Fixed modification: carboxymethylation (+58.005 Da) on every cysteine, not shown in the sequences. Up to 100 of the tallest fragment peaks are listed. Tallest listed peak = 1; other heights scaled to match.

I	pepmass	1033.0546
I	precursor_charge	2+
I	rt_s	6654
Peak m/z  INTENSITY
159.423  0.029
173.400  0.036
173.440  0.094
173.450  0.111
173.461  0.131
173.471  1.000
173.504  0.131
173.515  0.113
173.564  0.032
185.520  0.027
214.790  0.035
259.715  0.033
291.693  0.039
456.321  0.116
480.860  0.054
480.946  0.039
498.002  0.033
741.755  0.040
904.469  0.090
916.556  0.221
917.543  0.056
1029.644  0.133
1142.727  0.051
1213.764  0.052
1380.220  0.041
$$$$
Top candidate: FVQSCTQAIIPSYIPLVK (confidence 90%)
Modifications: only the fixed ones | Monoisotopic mass: 2064.0965 Da | Precursor mass error: -0.9 ppm | Share of listed intensity explained: 21% | Bond coverage: 5 of 17
Peak identities: 456.321 -> y4, 916.556 -> y8, 1029.644 -> y9, 1142.727 -> y10, 1213.764 -> y11

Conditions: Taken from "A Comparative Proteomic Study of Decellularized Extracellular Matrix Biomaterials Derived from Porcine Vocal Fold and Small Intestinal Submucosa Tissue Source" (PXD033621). Biological source: Sus scrofa. Sample conditions: material: vocal fold; treatment: decellularized. Cleavage enzyme: trypsin. The spectra were recorded on Orbitrap Fusion.